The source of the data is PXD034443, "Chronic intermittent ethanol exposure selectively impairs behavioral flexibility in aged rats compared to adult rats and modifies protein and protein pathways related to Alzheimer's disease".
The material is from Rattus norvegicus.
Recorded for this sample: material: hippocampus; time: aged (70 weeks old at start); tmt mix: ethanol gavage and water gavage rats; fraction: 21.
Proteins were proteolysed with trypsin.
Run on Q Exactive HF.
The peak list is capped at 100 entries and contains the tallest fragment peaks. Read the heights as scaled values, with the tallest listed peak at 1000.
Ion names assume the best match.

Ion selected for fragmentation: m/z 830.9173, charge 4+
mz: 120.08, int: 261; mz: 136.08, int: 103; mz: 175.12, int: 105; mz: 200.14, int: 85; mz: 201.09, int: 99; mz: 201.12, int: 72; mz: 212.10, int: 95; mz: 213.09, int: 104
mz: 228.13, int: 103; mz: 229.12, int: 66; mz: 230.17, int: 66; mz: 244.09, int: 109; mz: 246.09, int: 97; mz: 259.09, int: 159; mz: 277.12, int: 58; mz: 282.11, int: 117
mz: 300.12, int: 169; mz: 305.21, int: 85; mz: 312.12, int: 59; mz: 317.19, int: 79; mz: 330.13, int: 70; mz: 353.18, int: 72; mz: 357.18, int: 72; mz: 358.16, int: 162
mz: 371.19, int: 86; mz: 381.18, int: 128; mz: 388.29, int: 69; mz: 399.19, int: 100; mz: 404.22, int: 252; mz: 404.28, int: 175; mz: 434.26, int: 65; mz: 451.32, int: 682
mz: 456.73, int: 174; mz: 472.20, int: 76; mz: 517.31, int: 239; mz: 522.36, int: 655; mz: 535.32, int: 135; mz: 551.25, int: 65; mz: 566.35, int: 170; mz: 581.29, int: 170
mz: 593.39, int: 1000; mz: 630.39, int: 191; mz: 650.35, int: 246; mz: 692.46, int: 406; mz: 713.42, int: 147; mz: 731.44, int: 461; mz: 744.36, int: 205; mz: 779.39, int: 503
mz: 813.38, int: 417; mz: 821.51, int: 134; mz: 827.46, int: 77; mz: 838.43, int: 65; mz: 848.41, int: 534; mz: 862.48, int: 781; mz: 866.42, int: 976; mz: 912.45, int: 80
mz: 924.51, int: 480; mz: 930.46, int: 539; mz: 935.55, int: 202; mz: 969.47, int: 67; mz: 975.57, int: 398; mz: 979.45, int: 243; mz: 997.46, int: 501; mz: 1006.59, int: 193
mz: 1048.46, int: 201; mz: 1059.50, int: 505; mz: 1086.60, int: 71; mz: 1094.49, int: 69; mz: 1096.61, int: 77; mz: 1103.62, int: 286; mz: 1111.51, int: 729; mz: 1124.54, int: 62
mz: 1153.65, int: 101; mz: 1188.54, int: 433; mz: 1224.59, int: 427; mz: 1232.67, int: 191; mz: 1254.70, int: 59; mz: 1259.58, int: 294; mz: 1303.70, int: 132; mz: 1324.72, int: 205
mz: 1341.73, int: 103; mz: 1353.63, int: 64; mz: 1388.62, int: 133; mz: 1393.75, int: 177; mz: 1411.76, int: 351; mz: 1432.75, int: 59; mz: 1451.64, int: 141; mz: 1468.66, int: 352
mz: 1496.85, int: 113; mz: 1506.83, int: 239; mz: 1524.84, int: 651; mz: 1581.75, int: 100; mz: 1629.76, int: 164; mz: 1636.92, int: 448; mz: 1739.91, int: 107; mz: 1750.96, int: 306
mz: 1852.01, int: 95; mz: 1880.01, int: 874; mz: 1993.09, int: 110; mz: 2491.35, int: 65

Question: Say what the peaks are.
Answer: y1 (451.32), y2 (522.36), y3 (593.39), y4 (692.46), y5 (821.51), y6 (935.55), y7 (1006.59), y8 (1153.65), y9 (1254.70), y10 (1341.73), y14 (1739.91), b1 (404.28), b2 (535.32), b3 (650.35), b4 (779.39), b5 (866.42), b6 (997.46), b7 (1111.51), b8 (1224.59), b9 (1353.63), b10 (1468.66), b11 (1581.75), b2-H2O (517.31), b5-H2O (848.41), b6-H2O (979.45), b7-NH3 (1094.49), b10-NH3 (1451.64), a5 (838.43), a6 (969.47), int NL-CO (200.14), int DI-CO (201.12), int PD (213.09), int NL (228.13), int DI (229.12), int NE (244.09), int MN (246.09), int PDS-H2O (282.11), int PDS (300.12), int NLE (357.18), int LED (358.16), int EVAA (371.19), int PDSV (399.19), int NLED (472.20), imm F (120.08), whole tag (305.21)

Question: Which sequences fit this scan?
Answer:
1. (tmtpro)-VMDESMNLEDIPDSVSTFANEVAAK(tmtpro): firm, 99%

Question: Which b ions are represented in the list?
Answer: b1, b2, b3, b4, b5, b6, b7, b8, b9, b10 and b11.

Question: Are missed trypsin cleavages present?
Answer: None.

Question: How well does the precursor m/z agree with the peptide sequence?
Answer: The computed m/z is 830.9185; the error is therefore -1.4 ppm.